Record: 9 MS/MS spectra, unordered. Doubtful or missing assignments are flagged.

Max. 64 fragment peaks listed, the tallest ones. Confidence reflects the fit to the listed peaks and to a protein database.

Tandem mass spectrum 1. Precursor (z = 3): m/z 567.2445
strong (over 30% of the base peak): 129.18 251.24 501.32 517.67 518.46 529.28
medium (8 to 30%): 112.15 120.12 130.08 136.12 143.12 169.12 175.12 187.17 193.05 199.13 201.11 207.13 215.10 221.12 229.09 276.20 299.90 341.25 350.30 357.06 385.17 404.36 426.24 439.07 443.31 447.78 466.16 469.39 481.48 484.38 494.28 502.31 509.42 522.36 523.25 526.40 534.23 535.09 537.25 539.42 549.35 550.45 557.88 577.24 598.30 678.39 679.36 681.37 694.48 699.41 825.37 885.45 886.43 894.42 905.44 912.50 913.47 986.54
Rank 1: VDNSSLTGES(+79.97)EPQTR
How sure: 0.98
Explained intensity: 26%
Order not shown by the fragments: V1-D2, N3-E11
Marked peaks: 501.32: y4, 251.24: y4^2+, 502.31: y4 isotope, 885.45: y8-H3PO4 or b9-H2O, 699.41: y6-H3PO4 or b7-H2O, 187.17: a2, 215.10: b2, 404.36: y3, 175.12: y1, 694.48: y13-H3PO4^2+, 350.30: b7-H2O^2+ or y6-H3PO4^2+, 443.31: y8-H3PO4^2+ or b9-H2O^2+, 276.20: y2, 598.30: b6-H2O

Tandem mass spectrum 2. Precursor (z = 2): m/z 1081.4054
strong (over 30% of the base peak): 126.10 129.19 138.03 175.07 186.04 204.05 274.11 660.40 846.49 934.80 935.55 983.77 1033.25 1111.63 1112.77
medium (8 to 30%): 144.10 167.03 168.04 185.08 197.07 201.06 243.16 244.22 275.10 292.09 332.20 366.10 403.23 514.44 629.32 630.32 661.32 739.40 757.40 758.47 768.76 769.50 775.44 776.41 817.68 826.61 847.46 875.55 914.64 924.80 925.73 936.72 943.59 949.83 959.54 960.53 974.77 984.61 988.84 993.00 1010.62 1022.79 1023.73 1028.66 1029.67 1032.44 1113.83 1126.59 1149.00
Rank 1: TDDVS(+79.97)EKT(+79.97)S(+79.97)LADQEEVR
How sure: 0.50
Other candidates: T(+79.97)DDVSEKT(+79.97)S(+79.97)LADQEEVR (prob. 0.25); T(+79.97)DDVS(+79.97)EKTS(+79.97)LADQEEVR (prob. 0.20)
The site of the modification is ambiguous.
Marked peaks, taking the likeliest candidate: 274.11: y2, 846.49: y7, 660.40: y5, 175.07: y1, 775.44: y6, 403.23: y3, 1028.66: y9-H3PO4, 757.40: b7-H3PO4 or y6-H2O, 1032.44: prec-H3PO4^2+, 847.46: y7 isotope, 629.32: b6-H3PO4, 959.54: y8, 332.20: b3, 1029.67: y9-H3PO4 isotope, 661.32: y5 isotope, 776.41: y6 isotope, 960.53: y8 isotope, 1126.59: y9

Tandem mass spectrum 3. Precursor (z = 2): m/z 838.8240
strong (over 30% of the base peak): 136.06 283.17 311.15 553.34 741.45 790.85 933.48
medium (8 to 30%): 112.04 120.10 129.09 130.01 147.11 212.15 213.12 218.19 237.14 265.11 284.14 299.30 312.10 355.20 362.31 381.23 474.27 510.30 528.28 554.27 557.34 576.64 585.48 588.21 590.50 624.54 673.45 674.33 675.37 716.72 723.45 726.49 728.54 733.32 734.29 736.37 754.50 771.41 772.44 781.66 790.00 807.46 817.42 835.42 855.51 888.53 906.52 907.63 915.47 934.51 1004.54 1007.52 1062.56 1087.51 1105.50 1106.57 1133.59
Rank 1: FYYTAGS(+79.97)SS(+79.97)PTHAK
How sure: 0.55
Other candidates: FYYTAGSS(+79.97)S(+79.97)PTHAK (prob. 0.20); FYYTAGS(+79.97)S(+79.97)SPTHAK (prob. 0.10)
The site of the modification is ambiguous.
Marked peaks, taking the likeliest candidate: 283.17: a2, 136.06: imm. Y, 311.15: b2, 933.48: y9-H3PO4, 553.34: y5, 129.09: y1-H2O, 790.00: prec-H3PO4^2+, 355.20: y3, 1004.54: y10-H3PO4, 675.37: a6, 1105.50: y11-H3PO4, 147.11: y1, 934.51: y9-H3PO4 isotope, 557.34: b4-H2O, 218.19: y2, 474.27: b3, 807.46: y7, 1106.57: y11-H3PO4 isotope

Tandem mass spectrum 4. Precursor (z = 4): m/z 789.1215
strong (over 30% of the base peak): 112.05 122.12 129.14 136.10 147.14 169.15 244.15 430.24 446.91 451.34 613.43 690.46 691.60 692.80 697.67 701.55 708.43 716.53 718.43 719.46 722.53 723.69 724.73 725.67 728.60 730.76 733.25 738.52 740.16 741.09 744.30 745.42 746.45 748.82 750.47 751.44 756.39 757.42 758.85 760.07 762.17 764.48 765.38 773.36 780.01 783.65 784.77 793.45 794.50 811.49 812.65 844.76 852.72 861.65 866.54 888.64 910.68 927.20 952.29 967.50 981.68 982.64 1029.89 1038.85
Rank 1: not identified

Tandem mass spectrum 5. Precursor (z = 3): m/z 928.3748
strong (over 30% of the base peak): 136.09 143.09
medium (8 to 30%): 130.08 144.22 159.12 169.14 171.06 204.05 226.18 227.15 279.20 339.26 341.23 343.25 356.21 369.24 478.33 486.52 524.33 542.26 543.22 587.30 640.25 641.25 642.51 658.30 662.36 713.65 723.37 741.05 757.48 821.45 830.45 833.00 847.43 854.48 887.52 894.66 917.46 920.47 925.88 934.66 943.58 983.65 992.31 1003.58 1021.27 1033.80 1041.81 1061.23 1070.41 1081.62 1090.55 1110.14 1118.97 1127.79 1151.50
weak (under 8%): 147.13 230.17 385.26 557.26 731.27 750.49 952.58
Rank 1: unidentified

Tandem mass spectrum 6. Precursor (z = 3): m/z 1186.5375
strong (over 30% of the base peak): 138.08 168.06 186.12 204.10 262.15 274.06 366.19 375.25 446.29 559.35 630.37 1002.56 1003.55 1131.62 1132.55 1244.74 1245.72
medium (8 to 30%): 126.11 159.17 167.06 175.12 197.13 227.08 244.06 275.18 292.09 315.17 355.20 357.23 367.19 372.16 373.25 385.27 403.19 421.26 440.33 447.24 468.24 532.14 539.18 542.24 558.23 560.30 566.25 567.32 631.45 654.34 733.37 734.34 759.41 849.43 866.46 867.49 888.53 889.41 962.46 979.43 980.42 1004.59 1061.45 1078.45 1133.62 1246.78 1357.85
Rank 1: EYQENSDIVSDS(+79.97)PVWQDQILENEEAIALSR
How sure: 0.85
Other candidates: EYQENSDIVS(+79.97)DSPVWQDQILENEEAIALSR (prob. 0.15)
The site of the modification is ambiguous.
Explained intensity: 58%
Order not shown by the fragments: E1-Q3, E4-I8, S10-Q18
Marked peaks, taking the likeliest candidate: 446.29: y4, 1244.74: y11, 1002.56: y9, 1131.62: y10, 1245.72: y11 isotope, 262.15: y2, 1132.55: y10 isotope, 630.37: y6, 375.25: y3, 559.35: y5, 1003.55: y9 isotope, 759.41: y7, 447.24: y4 isotope, 159.17: imm. W, 403.19: b3-H2O, 888.53: y8, 866.46: b15-H3PO4^2+ or b7, 244.06: y2-H2O, 1061.45: b9-NH3, 962.46: b8-NH3, 979.43: b8, 175.12: y1, 421.26: b3, 1357.85: y12, 566.25: y10^2+, 560.30: y5 isotope, 889.41: y8 isotope, 733.37: b6-H2O, 980.42: b8 isotope, 631.45: y6 isotope, 532.14: b4-H2O, 1078.45: b9, 357.23: y3-H2O

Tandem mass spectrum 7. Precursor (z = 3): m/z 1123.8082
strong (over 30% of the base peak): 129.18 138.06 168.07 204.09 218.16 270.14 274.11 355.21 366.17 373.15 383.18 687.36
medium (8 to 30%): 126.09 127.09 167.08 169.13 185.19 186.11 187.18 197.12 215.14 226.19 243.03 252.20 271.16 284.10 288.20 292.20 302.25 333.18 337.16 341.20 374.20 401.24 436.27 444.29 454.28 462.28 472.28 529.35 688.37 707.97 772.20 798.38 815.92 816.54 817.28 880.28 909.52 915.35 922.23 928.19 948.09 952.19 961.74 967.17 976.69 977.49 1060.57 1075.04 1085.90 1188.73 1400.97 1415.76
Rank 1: VSTLAGPSSDDENEEES(+79.97)KPEKEDEPQEDAK
How sure: 0.65
Other candidates: VSTLAGPSS(+79.97)DDENEEESKPEKEDEPQEDAK (prob. 0.15); VSTLAGPS(+79.97)SDDENEEESKPEKEDEPQEDAK (prob. 0.15)
The site of the modification is ambiguous.
Marked peaks, taking the likeliest candidate: 270.14: b3-H2O, 687.36: y6, 218.16: y2, 383.18: b4-H2O, 129.18: y1-H2O, 707.97: y12^2+, 688.37: y6 isotope, 288.20: b3, 401.24: b4, 167.08: y3^2+, 948.09: y24^3+, 772.20: y13^2+, 333.18: y3, 444.29: a5 or y4-H2O, 472.28: b5, 1060.57: y9, 798.38: y7-H2O, 454.28: b5-H2O, 529.35: b6, 462.28: y4, 816.54: y7

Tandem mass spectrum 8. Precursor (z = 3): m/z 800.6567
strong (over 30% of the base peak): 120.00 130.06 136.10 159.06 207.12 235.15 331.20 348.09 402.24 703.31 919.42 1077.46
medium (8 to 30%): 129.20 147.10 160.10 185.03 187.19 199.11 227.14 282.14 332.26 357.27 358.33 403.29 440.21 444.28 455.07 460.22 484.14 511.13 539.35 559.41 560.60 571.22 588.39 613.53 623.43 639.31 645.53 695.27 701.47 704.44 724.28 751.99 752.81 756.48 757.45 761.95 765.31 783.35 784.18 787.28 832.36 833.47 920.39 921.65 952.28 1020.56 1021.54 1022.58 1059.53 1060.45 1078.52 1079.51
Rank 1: SFFT(+79.97)DGSLDSWGTSEDADAPSK
How sure: 0.50
Other candidates: SFFTDGS(+79.97)LDSWGTSEDADAPSK (prob. 0.35); S(+79.97)FFTDGSLDSWGTSEDADAPSK (prob. 0.10)
The site of the modification is ambiguous.
Marked peaks, taking the likeliest candidate: 159.06: imm. W, 331.20: y3, 703.31: y7, 120.00: imm. F, 402.24: y4, 207.12: a2, 1077.46: y11, 130.06: y1-NH3, 919.42: y9, 235.15: b2, 588.39: y6, 832.36: y8, 920.39: y9 isotope, 704.44: y7 isotope, 147.10: y1, 1020.56: y10, 724.28: b7-H3PO4, 613.53: b11-H3PO4^2+, 539.35: y11^2+, 460.22: y9^2+

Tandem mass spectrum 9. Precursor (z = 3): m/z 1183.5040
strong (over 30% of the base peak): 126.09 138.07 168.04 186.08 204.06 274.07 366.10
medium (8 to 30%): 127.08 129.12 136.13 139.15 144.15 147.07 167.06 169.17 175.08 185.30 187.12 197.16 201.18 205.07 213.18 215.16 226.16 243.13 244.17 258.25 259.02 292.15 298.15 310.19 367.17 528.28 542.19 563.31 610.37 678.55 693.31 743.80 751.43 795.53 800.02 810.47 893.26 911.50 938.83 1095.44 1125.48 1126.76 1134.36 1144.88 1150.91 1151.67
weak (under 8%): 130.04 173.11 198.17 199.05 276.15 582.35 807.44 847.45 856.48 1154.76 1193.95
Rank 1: unknown

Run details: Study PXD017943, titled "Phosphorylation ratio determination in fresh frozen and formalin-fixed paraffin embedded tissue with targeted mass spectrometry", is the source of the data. Species of origin: Homo sapiens. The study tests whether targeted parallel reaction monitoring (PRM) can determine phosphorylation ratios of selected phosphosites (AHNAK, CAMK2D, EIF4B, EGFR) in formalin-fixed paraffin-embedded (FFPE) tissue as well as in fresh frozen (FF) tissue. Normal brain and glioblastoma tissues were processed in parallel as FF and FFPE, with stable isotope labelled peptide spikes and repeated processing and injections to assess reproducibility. Acquired on Orbitrap Fusion Lumos. Fragment masses are of low resolution, good to about 0.5 m/z.